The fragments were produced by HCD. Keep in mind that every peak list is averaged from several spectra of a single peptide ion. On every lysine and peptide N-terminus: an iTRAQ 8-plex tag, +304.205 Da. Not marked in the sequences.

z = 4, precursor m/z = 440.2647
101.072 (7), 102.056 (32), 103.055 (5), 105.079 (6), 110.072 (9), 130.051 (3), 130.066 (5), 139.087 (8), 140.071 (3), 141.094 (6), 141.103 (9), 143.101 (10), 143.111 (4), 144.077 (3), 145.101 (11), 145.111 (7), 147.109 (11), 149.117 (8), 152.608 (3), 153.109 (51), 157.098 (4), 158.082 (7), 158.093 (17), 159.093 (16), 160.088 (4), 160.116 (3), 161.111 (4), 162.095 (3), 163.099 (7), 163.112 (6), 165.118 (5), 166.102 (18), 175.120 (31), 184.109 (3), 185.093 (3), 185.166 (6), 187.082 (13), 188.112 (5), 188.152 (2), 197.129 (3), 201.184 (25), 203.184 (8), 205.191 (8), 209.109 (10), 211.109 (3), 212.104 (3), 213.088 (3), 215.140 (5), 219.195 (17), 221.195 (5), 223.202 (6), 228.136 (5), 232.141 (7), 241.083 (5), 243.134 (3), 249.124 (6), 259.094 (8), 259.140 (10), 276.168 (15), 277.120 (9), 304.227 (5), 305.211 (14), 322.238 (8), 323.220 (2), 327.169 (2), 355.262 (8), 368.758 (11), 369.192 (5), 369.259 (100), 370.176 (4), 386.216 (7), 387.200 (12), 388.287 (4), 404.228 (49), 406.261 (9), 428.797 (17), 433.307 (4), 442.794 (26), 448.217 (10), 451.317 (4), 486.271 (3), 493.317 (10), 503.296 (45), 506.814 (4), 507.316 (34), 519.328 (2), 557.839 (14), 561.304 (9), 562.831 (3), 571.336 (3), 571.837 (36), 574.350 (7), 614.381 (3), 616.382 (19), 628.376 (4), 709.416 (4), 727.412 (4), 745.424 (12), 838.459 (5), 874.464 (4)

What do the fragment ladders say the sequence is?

The precursor at m/z 440.2647, charge 4+, has a neutral mass of 1757.030 Da.

The y-ion series, read from the C-terminus, with a start of 19.018 (water plus a proton):
y1 175.120: +156.102 = R
y2 276.168: +101.048 = T
y3 404.228: +128.060 = Q
y4 503.296: +99.068 = V
y5 616.382: +113.086 = L/I
y6 745.424: +129.042 = E
y7 874.464: +129.040 = E
From the final y ion to the whole peptide (MH+): 883.57 = tentatively F + K(+304.21), after taking off the terminal +304.21, order unknown

That gives [883.57 Da]EELVQTR; these steps do not settle the rest. L = Leu or Ile.

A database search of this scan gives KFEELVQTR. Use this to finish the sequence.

[iTRAQ8plex]-K[iTRAQ8plex]F weighs 883.574, for the gap of 883.57.
Its calculated mass is 1757.030 Da, and the precursor gives 1757.030.

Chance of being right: 99%
Peak assignments: 175.12 = y(1)+, 276.17 = y(2)+, 404.23 = y(3)+, 503.30 = y(4)+, 616.38 = y(5)+, 745.42 = y(6)+, 874.46 = y(7)+, 369.26 = b(1)++, 442.79 = b(2)++, 507.32 = b(3)++, 571.84 = b(4)++, 628.38 = b(5)++, 158.09 = y(1)-NH3+, 259.14 = y(2)-NH3+, 386.22 = y(3)-H2O+, 387.20 = y(3)-NH3+, 486.27 = y(4)-NH3+, 727.41 = y(6)-H2O+, 562.83 = b(4)-H2O++, 215.14 = EL-CO internal, 228.14 = VQ internal, 241.08 = EE-H2O internal, 243.13 = EL internal, 249.12 = FE-CO internal, 259.09 = EE internal, 277.12 = FE internal, 101.07 = Q immonium, 102.06 = E immonium, 305.21 = tag ion